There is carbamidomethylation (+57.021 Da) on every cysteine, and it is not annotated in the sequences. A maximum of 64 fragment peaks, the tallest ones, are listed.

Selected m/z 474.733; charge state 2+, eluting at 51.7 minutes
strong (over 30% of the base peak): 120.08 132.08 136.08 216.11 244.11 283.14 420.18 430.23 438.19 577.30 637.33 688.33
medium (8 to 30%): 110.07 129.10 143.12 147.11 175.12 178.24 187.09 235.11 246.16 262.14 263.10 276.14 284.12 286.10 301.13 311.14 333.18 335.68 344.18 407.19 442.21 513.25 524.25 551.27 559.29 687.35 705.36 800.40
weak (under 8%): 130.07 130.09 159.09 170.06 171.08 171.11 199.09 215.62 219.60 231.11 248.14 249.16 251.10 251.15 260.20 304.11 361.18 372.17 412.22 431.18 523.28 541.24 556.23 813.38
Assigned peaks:
y1 +K 147.11
y2 +D 262.14
y3 +A 333.18
y4 +P 430.23
y4^2 215.62
y5 +F 577.30
y6 +Q 705.36
b2 +GW 244.11
b3 +Q 372.17
y1-H2O 129.10
y1-NH3 130.09
y4-H2O 412.22
y5-H2O 559.29
y6-H2O 687.35
y6-NH3 688.33
y6-H2O^2 344.18
a2 216.11
int(PAD) 284.12
imm F 120.08
imm W 159.09
ID: GWQFPADK
Estimated probability: 99%
Next best: none in contention
Modifications: none
Elemental formula: C45H61N11O12
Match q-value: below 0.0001
Species: Moorella thermoacetica
Neutral mass: 947.451 Da
Residues whose order the peaks leave open: G1-W2
Looks chimeric with: FYLYADR (2+, m/z 474.23): y1 175.12, b2 311.14, y3 361.18, y4 524.25, y5 637.33, y6 800.40

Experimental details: Species: Moorella thermoacetica ATCC 39073. Experimental condition: strain: ATCC 39073. Digested with trypsin. The mass spectrometer used was Orbitrap Fusion Lumos, with HCD as the fragmentation method.